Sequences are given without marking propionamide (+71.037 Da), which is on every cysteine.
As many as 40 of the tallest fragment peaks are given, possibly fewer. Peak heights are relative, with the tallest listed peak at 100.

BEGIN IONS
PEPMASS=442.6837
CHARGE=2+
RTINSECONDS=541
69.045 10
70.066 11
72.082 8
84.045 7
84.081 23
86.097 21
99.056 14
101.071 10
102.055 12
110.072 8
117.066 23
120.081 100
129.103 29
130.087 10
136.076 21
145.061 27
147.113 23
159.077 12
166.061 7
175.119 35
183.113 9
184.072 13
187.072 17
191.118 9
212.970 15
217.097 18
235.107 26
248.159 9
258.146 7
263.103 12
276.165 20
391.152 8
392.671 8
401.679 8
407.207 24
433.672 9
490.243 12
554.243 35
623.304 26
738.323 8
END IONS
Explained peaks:
84.05  imm(E-H2O)
102.06  imm(E)
117.07  a2
145.06  b2
175.12  y1
184.07  b3-H2O
276.17  y2
407.21  y3
490.24  y4-CH4SO
554.24  y4
Best candidate: GSGEM[Oxidation]MTR, high; alternatively GSGEMM[Oxidation]TR, very low
Elemental formula: C32H57N11O14S2; Explained intensity: 29%; Cleavages seen: 5 of 7; Protein's organism: Bos taurus

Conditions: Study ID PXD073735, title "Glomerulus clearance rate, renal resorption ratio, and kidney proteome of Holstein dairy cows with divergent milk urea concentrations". Source species: Bos taurus. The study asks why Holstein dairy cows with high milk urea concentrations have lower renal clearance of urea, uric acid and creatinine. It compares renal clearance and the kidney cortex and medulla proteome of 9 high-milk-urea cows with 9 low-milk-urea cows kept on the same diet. Experimental condition: strain: German Holstein; material: kidney cortex and medulla; medium: total mixed ration, 15% crude protein. Digestion: trypsin. Acquisition instrument: Q Exactive HF.